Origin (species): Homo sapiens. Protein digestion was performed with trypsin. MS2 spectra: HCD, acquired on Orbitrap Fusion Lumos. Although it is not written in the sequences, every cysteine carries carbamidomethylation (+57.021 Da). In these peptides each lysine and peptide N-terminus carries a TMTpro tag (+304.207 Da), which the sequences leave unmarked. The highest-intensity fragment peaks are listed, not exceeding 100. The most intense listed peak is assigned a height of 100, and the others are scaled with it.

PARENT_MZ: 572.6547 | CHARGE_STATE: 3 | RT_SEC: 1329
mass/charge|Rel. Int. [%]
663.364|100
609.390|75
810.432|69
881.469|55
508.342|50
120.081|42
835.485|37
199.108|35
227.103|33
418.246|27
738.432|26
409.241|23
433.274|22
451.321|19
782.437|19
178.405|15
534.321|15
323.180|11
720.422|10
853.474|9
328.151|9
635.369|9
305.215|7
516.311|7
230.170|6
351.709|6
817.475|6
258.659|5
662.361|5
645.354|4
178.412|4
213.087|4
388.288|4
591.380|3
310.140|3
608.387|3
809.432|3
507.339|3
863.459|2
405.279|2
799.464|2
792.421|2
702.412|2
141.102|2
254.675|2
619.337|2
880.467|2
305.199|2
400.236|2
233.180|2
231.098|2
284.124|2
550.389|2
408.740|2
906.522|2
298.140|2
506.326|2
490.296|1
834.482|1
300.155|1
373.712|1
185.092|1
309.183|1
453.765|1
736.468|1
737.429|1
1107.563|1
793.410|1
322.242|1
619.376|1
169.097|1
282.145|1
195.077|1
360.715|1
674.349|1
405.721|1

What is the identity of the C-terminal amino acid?
Residue: lysine (K).

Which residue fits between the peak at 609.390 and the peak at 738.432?
Gap: 129.042 | Match: glutamate (E) | Residue mass: 129.043

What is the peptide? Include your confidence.
QTEFAPETGK
Probability correct: 0.99

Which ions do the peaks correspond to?
663.36: b3, 609.39: y3, 810.43: b4, 881.47: b5, 508.34: y2, 120.08: imm. F, 835.49: y5, 199.11: int(PE-CO), 227.10: int(PE), 418.25: y5^2+, 738.43: y4, 409.24: y5-H2O^2+, 433.27: b1, 451.32: y1, 782.44: a4, 534.32: b2, 720.42: y4-H2O, 853.47: a5, 328.15: int(PET), 635.37: a3, 305.22: intact tag, 516.31: b2-H2O, 817.48: y5-H2O, 645.35: b3-H2O, 213.09: int(TE-H2O), 591.38: y3-H2O, 310.14: int(PET-H2O), 863.46: b5-H2O, 405.28: a1, 792.42: b4-H2O, 141.10: int(AP-CO), 254.68: y2^2+, 305.20: y3^2+, 231.10: int(TE), 906.52: y6, 298.14: int(APE), 506.33: a2, 453.77: y6^2+, 1107.56: b7, 793.41: b4-NH3, 169.10: int(AP), 360.72: y4-H2O^2+

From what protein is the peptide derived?
ARL14 effector protein (ARL14EP, Q8N8R7), residues 160 to 169.

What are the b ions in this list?
b1, b2, b3, b4, b5 and b7.

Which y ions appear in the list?
y1, y2, y3, y4, y5 and y6.

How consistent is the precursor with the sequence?
The deviation from the calculated m/z of 572.6535 is +2.1 ppm.